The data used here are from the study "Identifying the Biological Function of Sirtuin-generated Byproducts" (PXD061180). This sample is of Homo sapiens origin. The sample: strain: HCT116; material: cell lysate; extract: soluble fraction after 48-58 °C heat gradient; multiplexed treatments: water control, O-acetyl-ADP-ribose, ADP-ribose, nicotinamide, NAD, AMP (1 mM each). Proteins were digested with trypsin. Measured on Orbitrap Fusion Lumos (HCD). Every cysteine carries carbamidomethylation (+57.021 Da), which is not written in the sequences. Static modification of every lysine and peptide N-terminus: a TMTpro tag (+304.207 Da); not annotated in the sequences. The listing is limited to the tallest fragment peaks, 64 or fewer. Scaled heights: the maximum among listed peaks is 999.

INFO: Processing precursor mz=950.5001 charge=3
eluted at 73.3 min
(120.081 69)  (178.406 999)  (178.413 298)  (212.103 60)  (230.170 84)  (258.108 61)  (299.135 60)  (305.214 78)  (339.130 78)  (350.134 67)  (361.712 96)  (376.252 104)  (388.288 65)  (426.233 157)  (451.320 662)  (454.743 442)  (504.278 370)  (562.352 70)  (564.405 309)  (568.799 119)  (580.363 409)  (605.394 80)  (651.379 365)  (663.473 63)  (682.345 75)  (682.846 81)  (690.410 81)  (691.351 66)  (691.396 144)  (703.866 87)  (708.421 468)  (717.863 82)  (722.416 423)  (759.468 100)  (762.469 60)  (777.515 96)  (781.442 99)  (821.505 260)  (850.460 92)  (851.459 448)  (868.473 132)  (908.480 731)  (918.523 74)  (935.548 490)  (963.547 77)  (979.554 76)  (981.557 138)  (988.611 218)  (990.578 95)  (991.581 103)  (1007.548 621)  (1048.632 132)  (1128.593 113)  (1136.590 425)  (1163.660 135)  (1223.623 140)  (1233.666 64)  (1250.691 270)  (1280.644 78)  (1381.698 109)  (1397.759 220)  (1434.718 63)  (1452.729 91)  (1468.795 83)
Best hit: AGFAAEGVESGTAFSDINLQEK (0.99)
Mods: only the fixed ones
Theoretical neutral mass: 2848.4740 Da
Share of listed intensity explained: 60%
Bond coverage: 19 of 21
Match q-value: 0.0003
From protein: CXXC motif containing zinc binding protein (CZIB, Q9NWV4)
Position in protein: 114-135
Organism: Homo sapiens
Cleavage: one end was not made by the enzyme
Order not fixed by the main ion series: G2-A4
Ion assignments:
* 451.320 = y1
* 580.363 = y2
* 708.421 = y3
* 821.505 = y4
* 935.548 = y5
* 1048.632 = y6
* 1163.660 = y7
* 1250.691 = y8
* 1397.759 = y9
* 1468.795 = y10
* 376.252 = b1
* 651.379 = b4
* 722.416 = b5
* 851.459 = b6
* 908.480 = b7
* 1007.548 = b8
* 1136.590 = b9
* 1223.623 = b10
* 1280.644 = b11
* 1381.698 = b12
* 1452.729 = b13
* 562.352 = y2-H2O
* 690.410 = y3-H2O
* 691.396 = y3-NH3
* 918.523 = y5-NH3
* 1233.666 = y8-NH3
* 1434.718 = b13-H2O
* 979.554 = a8
* 258.108 = internal QE
* 350.134 = internal FSD
* 120.081 = immonium F
* 305.214 = cleaved tag